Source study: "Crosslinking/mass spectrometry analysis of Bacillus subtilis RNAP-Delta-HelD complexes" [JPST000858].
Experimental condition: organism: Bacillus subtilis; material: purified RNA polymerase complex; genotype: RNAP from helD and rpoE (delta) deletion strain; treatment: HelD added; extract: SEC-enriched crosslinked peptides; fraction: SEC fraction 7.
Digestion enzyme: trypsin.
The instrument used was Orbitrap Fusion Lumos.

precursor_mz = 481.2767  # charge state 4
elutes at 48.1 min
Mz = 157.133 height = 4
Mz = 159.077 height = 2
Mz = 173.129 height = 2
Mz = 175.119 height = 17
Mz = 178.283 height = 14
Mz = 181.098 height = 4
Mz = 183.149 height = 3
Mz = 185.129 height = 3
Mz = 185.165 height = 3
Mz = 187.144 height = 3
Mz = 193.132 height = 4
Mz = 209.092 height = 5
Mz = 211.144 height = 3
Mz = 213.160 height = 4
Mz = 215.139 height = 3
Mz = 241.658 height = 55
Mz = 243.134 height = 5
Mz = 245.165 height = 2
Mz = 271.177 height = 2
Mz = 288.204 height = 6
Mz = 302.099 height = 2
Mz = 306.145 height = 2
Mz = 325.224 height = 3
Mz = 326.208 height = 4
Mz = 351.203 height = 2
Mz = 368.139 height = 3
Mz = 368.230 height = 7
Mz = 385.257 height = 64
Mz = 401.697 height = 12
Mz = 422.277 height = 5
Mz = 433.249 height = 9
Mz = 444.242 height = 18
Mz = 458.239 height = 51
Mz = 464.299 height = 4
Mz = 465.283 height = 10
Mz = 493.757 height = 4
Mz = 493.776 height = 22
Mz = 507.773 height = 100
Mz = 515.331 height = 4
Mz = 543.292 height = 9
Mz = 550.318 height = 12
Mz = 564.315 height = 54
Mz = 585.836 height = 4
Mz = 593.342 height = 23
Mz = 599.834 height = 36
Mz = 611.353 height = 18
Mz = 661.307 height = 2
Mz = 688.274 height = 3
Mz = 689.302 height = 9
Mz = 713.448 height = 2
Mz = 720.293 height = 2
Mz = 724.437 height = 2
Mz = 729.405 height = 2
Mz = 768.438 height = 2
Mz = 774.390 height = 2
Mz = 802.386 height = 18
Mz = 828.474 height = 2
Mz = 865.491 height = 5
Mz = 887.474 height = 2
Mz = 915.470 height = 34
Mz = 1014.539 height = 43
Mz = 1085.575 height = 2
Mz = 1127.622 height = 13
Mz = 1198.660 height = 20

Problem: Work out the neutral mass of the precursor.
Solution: Neutral mass: 1921.078 Da; formula: (m/z − 1.00728) × 4.

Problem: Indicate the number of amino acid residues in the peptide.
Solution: It has 17 residues.

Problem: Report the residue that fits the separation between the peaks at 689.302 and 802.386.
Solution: The gap is 113.084, which matches leucine or isoleucine (L/I), residue mass 113.084.

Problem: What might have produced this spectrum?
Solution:
  ADDIHHLLVLAIEPPLR 0.99

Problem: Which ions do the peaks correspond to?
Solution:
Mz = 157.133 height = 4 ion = LA-CO internal
Mz = 159.077 height = 2 ion = a2
Mz = 173.129 height = 2 ion = ?
Mz = 175.119 height = 17 ion = y1
Mz = 178.283 height = 14 ion = ?
Mz = 181.098 height = 4 ion = ?
Mz = 183.149 height = 3 ion = PL-CO internal
Mz = 185.129 height = 3 ion = LA internal
Mz = 185.165 height = 3 ion = LV-CO internal
Mz = 187.144 height = 3 ion = ?
Mz = 193.132 height = 4 ion = y3++
Mz = 209.092 height = 5 ion = ?
Mz = 211.144 height = 3 ion = PL internal
Mz = 213.160 height = 4 ion = LV internal
Mz = 215.139 height = 3 ion = IE-CO internal
Mz = 241.658 height = 55 ion = y4++
Mz = 243.134 height = 5 ion = IE internal
Mz = 245.165 height = 2 ion = ?
Mz = 271.177 height = 2 ion = y2-NH3
Mz = 288.204 height = 6 ion = y2
Mz = 302.099 height = 2 ion = b3
Mz = 306.145 height = 2 ion = ?
Mz = 325.224 height = 3 ion = ?
Mz = 326.208 height = 4 ion = ?
Mz = 351.203 height = 2 ion = ?
Mz = 368.139 height = 3 ion = ?
Mz = 368.230 height = 7 ion = y3-NH3
Mz = 385.257 height = 64 ion = y3
Mz = 401.697 height = 12 ion = b7++
Mz = 422.277 height = 5 ion = ?
Mz = 433.249 height = 9 ion = ?
Mz = 444.242 height = 18 ion = ?
Mz = 458.239 height = 51 ion = b8++
Mz = 464.299 height = 4 ion = y4-H2O
Mz = 465.283 height = 10 ion = y4-NH3
Mz = 493.757 height = 4 ion = ?
Mz = 493.776 height = 22 ion = ?
Mz = 507.773 height = 100 ion = b9++
Mz = 515.331 height = 4 ion = ?
Mz = 543.292 height = 9 ion = ?
Mz = 550.318 height = 12 ion = ?
Mz = 564.315 height = 54 ion = b10++
Mz = 585.836 height = 4 ion = ?
Mz = 593.342 height = 23 ion = y5-H2O
Mz = 599.834 height = 36 ion = b11++
Mz = 611.353 height = 18 ion = y5
Mz = 661.307 height = 2 ion = a6
Mz = 688.274 height = 3 ion = ?
Mz = 689.302 height = 9 ion = b6
Mz = 713.448 height = 2 ion = ?
Mz = 720.293 height = 2 ion = ?
Mz = 724.437 height = 2 ion = y6
Mz = 729.405 height = 2 ion = ?
Mz = 768.438 height = 2 ion = ?
Mz = 774.390 height = 2 ion = a7
Mz = 802.386 height = 18 ion = b7
Mz = 828.474 height = 2 ion = ?
Mz = 865.491 height = 5 ion = b16-H2O++
Mz = 887.474 height = 2 ion = a8
Mz = 915.470 height = 34 ion = b8
Mz = 1014.539 height = 43 ion = b9
Mz = 1085.575 height = 2 ion = ?
Mz = 1127.622 height = 13 ion = b10
Mz = 1198.660 height = 20 ion = b11

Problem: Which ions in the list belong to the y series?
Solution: y1, y2, y3, y4, y5 and y6.

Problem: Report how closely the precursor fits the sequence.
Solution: Theoretical m/z 481.2769; mass error -0.4 ppm.

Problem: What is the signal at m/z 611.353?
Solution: m/z 611.353 corresponds to y5, i.e. the last 5 residues (EPPLR), charge 1+.

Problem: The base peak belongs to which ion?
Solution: m/z: 507.773 | Ion: b9++ | Description: the first 9 residues (ADDIHHLLV), charge 2+